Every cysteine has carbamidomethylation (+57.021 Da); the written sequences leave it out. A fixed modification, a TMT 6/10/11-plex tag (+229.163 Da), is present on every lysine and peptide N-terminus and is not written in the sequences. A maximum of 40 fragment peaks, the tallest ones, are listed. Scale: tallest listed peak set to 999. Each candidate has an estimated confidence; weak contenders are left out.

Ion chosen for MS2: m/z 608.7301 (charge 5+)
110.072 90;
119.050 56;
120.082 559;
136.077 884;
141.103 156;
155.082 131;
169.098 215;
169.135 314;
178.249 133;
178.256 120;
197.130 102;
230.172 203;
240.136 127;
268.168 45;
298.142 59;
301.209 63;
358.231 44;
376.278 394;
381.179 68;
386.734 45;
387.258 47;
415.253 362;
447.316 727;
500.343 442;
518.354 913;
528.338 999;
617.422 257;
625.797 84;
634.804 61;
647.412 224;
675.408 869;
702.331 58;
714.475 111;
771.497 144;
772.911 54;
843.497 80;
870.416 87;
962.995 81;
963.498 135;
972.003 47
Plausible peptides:
* AGGLFPAASTTFGHPEATYYGPVAAK - very strong, 99%
Modified residues: only the fixed ones; Calculated monoisotopic mass: 3038.5908 Da; Intensity explained: 93%; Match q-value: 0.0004; From protein: Formate dehydrogenase (Dhaf_1509, B8FP36); Location: 357-382; Organism: Desulfitobacterium hafniense; Precursor neutral mass: 3038.614 Da
Ions assigned: 110.072 (immonium H) | 120.082 (immonium F) | 136.077 (immonium Y) | 141.103 (int(PA-CO)) | 155.082 (int(GP)) | 169.098 (int(PA)) | 169.135 (int(PV-CO)) | 197.130 (int(PV)) | 230.172 (cleaved tag) | 240.136 (int(PAA)) | 268.168 (int(PVA)) | 298.142 (int(PEA)) | 301.209 (b1) | 358.231 (b2) | 376.278 (y1) | 387.258 (a3) | 415.253 (b3) | 447.316 (y2) | 500.343 (y3-H2O) | 518.354 (y3) | 528.338 (b4) | 617.422 (y4) | 647.412 (a5) | 675.408 (b5) | 714.475 (y5) | 771.497 (y6) | 772.911 (b14++) | 843.497 (b7) | 962.995 (b18-H2O++) | 963.498 (b18-H2O++ M+1) | 972.003 (b18++)

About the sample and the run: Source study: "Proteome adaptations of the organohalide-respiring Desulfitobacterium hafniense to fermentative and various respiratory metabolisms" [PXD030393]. Organism: Desulfitobacterium hafniense DCB-2. Experimental condition: strain: DCB-2; material: cells; extract: OFF-Gel peptide fraction; fraction: 09. enzyme=trypsin. Spectra were recorded on Orbitrap Fusion Lumos using HCD fragmentation.